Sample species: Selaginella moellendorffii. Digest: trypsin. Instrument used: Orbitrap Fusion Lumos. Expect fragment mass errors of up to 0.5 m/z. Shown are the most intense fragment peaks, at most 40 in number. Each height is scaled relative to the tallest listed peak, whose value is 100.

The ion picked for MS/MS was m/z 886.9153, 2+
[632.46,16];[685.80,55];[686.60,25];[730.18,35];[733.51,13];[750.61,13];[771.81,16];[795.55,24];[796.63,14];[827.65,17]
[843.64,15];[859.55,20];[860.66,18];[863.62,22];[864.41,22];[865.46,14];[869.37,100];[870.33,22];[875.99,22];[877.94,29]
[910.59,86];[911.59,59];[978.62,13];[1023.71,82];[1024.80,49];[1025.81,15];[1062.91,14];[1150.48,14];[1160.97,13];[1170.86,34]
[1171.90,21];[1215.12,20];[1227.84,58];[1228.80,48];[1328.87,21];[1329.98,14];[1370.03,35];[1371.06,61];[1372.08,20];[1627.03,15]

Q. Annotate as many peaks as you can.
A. y5 = 632.46, y6 +Y = 795.55, y7 +D = 910.59, y8 +I = 1023.71, y9 +F = 1170.86, y10 +G = 1227.84, y11 +T = 1328.87, b7 = 750.61, b8 +I = 863.62, b9 +D = 978.62, b14 = 1627.03, precursor-18(2+) = 877.94, y6 13C = 796.63, y7 13C = 911.59, y8 13C = 1024.80, y9 13C = 1171.90, y10 13C = 1228.80, y11 13C = 1329.98

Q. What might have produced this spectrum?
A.
1. LDESTGFIDYDQLEK 99%

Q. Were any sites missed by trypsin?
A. No missed cleavages.

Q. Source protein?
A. Serine hydroxymethyltransferase (SELMODRAFT_271551, D8SGB5), residues 220 to 234 (not unique: other genes encoding it, 1).

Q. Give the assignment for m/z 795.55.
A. The m/z 795.55 peak is y6, meaning the last 6 residues (YDQLEK), charge 1+.